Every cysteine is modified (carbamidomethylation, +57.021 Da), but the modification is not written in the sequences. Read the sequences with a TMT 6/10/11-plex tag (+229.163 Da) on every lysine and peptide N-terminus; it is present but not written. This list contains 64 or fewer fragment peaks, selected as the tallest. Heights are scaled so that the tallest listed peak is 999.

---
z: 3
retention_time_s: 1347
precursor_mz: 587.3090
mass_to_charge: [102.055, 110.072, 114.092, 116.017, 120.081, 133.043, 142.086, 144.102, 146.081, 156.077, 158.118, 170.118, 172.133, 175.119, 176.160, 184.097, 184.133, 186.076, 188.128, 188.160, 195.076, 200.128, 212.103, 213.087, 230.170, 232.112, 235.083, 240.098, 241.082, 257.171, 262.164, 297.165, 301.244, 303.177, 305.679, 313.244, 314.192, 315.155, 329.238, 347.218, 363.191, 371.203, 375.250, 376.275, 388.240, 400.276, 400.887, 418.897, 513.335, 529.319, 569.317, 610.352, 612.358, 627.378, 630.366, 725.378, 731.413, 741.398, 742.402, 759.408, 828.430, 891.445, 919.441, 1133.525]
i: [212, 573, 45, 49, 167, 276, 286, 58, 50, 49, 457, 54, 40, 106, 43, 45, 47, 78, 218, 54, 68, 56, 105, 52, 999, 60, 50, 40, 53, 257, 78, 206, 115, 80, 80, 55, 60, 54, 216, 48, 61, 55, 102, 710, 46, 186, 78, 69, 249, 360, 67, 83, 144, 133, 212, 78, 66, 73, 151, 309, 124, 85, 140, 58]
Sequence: VAETECVDNHK (confidence 99%)
Theoretical neutral mass: 1758.8976 Da | Mass error: +4.3 ppm | Share of listed intensity explained: 63% | Cleavages seen: 10 of 10 | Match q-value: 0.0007 | Protein: Beta-gamma crystallin domain containing 3 (Crybg3, A0A338P6N4) | Species: Mus musculus | Residues the ladder does not order: none
Fragment ions:
102.055 Imm-E
110.072 Imm-H
133.043 Imm-C(cam)
230.170 whole tag
257.171 y2^2+
301.244 a1
305.679 y3-17^2+
314.192 y3^2+
329.238 b1
363.191 y4-17^2+
376.275 y1
400.276 b2
513.335 y2
529.319 b3
610.352 y3-17
612.358 b4-18
627.378 y3
630.366 b4
725.378 y4-17
731.413 a5
741.398 b5-18
742.402 y4
759.408 b5
891.445 a6
919.441 b6
1133.525 b8

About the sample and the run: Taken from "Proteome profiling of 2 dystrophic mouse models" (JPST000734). Sample: Mus musculus. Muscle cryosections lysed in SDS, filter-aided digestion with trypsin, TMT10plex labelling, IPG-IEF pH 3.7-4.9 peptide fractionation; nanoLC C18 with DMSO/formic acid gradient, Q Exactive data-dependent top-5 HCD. Conditions of this sample: strain: C57BL/6 background; material: tibialis anterior muscle; health: mixed: healthy and Duchenne muscular dystrophy models; multiplexed genotypes: wild type, mdx, mdx52 (3 mice each); fraction: IEF fraction 59. Enzyme: trypsin. The instrument was Q Exactive, and the fragmentation method was HCD.